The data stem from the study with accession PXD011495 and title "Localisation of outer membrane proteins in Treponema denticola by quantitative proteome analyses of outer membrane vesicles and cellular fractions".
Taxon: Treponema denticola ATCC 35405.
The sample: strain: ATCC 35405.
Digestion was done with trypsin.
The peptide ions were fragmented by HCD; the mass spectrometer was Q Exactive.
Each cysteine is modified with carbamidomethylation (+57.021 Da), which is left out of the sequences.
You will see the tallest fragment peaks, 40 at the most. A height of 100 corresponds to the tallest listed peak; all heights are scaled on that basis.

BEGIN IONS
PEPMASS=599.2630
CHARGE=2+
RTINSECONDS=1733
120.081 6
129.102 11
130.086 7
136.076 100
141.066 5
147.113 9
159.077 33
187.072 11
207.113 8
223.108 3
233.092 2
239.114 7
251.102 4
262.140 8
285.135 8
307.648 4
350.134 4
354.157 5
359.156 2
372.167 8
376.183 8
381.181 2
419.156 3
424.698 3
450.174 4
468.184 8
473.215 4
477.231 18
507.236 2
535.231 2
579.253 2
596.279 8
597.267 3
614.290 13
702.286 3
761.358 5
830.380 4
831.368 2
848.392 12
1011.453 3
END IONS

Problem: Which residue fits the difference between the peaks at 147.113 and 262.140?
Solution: Taking the difference yields 115.027, in agreement with aspartate (D), residue mass 115.027.

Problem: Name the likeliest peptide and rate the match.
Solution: {"DAYSFHTNDK": "99%"}

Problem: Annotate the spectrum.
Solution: 147.11 [y(1) +K] | 262.14 [y(2) +D] | 376.18 [y(3) +N] | 477.23 [y(4) +T] | 614.29 [y(5) +H] | 307.65 [y(5)++] | 761.36 [y(6) +F] | 381.18 [y(6)++] | 848.39 [y(7) +S] | 424.70 [y(7)++] | 1011.45 [y(8) +Y] | 187.07 [b(2) +DA] | 350.13 [b(3) +Y] | 129.10 [y(1)-H2O] | 130.09 [y(1)-NH3] | 359.16 [y(3)-NH3] | 596.28 [y(5)-H2O] | 597.27 [y(5)-NH3] | 830.38 [y(7)-H2O] | 831.37 [y(7)-NH3] | 419.16 [b(4)-H2O] | 159.08 [a(2)] | 223.11 [YS-CO internal] | 233.09 [YS-H2O internal] | 239.11 [HT internal] | 251.10 [YS internal] | 285.14 [FH internal] | 354.16 [SFH-H2O internal] | 372.17 [SFH internal] | 468.18 [HTND internal] | 473.22 [SFHT internal] | 535.23 [YSFH internal] | 120.08 [Imm-F] | 136.08 [Imm-Y]

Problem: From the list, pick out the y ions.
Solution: y1, y2, y3, y4, y5, y6, y7 and y8.

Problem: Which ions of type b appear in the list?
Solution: b2 and b3.

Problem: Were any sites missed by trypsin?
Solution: No site was missed.